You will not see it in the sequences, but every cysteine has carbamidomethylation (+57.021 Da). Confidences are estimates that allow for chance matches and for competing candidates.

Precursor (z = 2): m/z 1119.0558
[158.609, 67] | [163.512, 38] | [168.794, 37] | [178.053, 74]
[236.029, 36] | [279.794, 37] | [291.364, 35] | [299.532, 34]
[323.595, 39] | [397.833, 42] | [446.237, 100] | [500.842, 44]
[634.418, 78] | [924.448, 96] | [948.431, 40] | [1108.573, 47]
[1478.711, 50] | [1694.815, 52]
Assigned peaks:
446.237  y5
924.448  y9
1108.573  y11 +AI
1478.711  y15
1694.815  y17 +SE
ID: VIGTATSENGAQAISDYLGANGK (about even, 60%)

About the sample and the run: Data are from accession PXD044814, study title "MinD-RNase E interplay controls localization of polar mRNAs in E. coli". Organism of origin: Escherichia coli. The study asks which proteins localize E. coli mRNAs to the cell poles. Polar transcripts tagged with MS2 binding sites, or an untagged binding-site control, were expressed in a minicell-producing strain. Proteins bound to MS2-GFP were pulled down from purified minicells with anti-GFP and identified by LC-MS/MS. Experimental condition: strain: chi1488 (minicell-producing); material: minicells (cell poles); extract: anti-GFP pull-down of MS2-GFP-bound RNA, on-bead tryptic digest. The protease here was trypsin. Which instrument? Q Exactive Plus. Fragments with a clear isotope pattern were recalculated as singly charged ions.